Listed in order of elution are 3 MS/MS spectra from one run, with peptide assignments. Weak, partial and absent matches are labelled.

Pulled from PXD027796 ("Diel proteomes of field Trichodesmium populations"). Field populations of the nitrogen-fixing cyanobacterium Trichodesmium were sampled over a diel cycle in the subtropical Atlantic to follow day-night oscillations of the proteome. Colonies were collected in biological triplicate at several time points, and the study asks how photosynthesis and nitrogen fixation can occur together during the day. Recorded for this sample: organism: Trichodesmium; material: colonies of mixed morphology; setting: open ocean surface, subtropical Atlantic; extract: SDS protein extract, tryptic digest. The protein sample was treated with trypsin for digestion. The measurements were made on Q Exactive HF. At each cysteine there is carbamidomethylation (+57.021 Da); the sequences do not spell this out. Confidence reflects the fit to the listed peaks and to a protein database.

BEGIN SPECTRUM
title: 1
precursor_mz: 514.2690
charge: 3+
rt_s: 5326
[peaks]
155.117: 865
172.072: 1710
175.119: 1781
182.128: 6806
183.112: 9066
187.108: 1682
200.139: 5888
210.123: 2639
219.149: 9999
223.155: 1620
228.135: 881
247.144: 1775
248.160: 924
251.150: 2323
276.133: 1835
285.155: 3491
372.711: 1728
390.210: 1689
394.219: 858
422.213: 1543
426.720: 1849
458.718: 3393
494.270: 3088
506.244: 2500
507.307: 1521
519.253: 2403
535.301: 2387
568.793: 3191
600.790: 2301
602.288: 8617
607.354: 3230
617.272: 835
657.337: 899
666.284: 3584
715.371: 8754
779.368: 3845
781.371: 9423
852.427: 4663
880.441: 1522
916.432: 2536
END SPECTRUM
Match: unassigned

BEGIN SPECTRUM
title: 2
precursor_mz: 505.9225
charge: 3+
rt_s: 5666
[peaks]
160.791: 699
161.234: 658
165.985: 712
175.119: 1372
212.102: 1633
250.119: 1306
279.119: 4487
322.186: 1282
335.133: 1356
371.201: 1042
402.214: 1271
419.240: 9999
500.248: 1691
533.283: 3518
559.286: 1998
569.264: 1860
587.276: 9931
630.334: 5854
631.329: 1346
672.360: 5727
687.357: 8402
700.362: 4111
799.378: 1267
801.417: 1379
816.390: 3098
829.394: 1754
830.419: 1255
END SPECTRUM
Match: unknown

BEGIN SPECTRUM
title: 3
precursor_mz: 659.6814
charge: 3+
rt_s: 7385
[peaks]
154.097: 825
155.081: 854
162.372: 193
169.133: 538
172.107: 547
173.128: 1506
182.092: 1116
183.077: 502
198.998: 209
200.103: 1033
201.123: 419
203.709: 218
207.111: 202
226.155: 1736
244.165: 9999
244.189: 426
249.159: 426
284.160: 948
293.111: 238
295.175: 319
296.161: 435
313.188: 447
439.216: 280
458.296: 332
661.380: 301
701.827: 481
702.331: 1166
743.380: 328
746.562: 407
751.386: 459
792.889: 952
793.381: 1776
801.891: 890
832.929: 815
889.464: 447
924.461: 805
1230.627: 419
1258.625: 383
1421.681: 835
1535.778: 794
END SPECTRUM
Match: QALYEND(+14.02)RDSITVTIPK
Match confidence: unlikely
Other contenders: QALYENDRD(+14.02)SITVTIPK (unlikely); QALYE(+14.02)NDRDSITVTIPK (unlikely); QALYENDR(+14.02)DSITVTIPK (unlikely)
Same sequence; the site is what is uncertain.
Identified fragments for the first candidate: y2 +PK at 244.165 | y4 +TI at 458.296 | y13^2 at 751.386 | y14^2 +Y at 832.929 | y15^2 +L at 889.464 | b2 +QA at 200.103 | b3 +L at 313.188 | y2-H2O at 226.155 | b2-H2O at 182.092 | b2-NH3 at 183.077 | b3-H2O at 295.175 | b3-NH3 at 296.161 | b12-H2O^2 at 701.827 | b12-NH3^2 at 702.331 | b14-H2O^2 at 801.891 | a2 at 172.107 | int SI-CO at 173.128 | int SI at 201.123 | int YE at 293.111